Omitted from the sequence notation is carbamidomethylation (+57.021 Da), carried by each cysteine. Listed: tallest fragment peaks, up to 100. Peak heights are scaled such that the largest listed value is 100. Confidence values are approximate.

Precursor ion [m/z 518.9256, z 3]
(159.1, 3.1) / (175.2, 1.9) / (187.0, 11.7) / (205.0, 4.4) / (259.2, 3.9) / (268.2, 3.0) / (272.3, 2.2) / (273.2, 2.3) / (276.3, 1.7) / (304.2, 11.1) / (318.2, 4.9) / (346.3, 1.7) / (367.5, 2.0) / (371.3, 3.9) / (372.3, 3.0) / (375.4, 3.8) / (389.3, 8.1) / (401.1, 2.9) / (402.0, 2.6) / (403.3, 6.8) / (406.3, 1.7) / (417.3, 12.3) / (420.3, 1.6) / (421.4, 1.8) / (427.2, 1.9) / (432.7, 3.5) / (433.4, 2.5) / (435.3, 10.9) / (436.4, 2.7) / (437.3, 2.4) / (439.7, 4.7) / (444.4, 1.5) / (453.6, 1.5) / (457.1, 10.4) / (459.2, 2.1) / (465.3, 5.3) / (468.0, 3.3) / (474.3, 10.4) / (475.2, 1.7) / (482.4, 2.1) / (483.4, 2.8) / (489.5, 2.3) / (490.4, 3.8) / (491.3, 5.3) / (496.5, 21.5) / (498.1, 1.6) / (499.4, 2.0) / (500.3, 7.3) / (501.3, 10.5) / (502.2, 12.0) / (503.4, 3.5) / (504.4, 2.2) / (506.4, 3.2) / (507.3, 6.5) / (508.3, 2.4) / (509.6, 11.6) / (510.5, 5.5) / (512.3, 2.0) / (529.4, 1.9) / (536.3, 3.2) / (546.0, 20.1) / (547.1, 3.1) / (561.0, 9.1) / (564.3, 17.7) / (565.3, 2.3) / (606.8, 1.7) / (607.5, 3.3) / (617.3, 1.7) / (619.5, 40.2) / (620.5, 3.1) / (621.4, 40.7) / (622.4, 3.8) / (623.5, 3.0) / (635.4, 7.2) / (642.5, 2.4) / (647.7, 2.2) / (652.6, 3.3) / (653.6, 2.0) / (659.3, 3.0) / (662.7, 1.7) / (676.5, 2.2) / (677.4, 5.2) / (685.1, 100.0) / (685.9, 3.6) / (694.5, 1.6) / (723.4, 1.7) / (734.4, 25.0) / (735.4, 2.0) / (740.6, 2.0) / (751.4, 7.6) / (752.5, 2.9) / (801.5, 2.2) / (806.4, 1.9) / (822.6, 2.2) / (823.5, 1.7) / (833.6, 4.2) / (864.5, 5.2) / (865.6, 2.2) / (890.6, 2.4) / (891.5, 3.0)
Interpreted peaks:
y(2) +PR: 272.3
y(3) +Y: 435.3
y(5) +GE: 621.4
y(7)^2 +EK: 439.7
y(9)^2 +VL: 546.0
y(10)^2 +F: 619.5
y(11)^2 +M: 685.1
y(11)^3: 457.1
b(2) +GE: 187.0
b(3) +M: 318.2
b(4) +F: 465.3
b(6) +VL: 677.4
b(7) +E: 806.4
b(10)^2 +KGE: 561.0
y(3)-H2O: 417.3
a(2): 159.1
y(8)^2 or b(9)^2: 496.5
y(4) or b(5): 564.3
y(3) isotope: 436.4
y(5) isotope: 622.4
Sequences that fit:
#1 GEMFVLEKGEYPR	almost certain, 99%
Chemical formula: C70H107N17O21S
Calculated monoisotopic mass: 1553.7548 Da
Bonds covered: 8 of 12
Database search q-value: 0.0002
Measured neutral mass: 1553.755 Da

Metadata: Organism(s): Rattus norvegicus. Sample conditions: strain: Brown Norway; material: retina. Proteins were subjected to digestion with trypsin. Acquisition instrument: LTQ Orbitrap Velos. Fragment masses are of low resolution, good to about 0.5 m/z.